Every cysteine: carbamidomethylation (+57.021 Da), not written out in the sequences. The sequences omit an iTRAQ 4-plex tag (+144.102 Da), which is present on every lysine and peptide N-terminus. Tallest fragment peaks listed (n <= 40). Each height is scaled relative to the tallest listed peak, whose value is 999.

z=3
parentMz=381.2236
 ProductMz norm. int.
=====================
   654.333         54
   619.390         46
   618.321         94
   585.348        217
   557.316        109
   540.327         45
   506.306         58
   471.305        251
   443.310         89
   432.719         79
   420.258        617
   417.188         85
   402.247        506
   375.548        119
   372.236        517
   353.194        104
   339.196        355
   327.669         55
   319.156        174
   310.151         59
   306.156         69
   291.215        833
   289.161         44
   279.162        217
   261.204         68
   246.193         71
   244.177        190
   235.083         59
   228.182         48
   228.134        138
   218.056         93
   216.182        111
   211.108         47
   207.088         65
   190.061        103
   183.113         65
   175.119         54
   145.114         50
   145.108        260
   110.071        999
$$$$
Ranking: {"VQVNHEK": 0.99}
Modified residues: only the fixed ones; Elemental formula: C44[13C]6H84N14[15N]2O14; Monoisotopic mass: 1140.6495 Da; Error: -0.5 ppm; Intensity explained: 75%; Cleavages seen: 6 of 6; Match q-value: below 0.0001; Protein match: Hexokinase-1 (Hk1, P17710); Species: Mus musculus; Order taken from the database: none
Ions assigned: y1 = 291.22, y2 = 420.26, y3 = 557.32, y3++ = 279.16, b1 = 244.18, b2 = 372.24, b3 = 471.31, b4 = 585.35, y2-H2O = 402.25, y4-NH3 = 654.33, y4-NH3++ = 327.67, b5-NH3++ = 353.19, a1 = 216.18, a3 = 443.31, parent-NH3+++ = 375.55, QV internal = 228.13, H immonium = 110.07, tag ion = 145.11

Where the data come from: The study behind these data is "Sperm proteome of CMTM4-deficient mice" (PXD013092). The sample originates from Mus musculus. Experimental condition: material: sperm; itraq mix: Cmtm4 knockout and wild type. Protein digestion was performed with trypsin. The instrument was Q Exactive.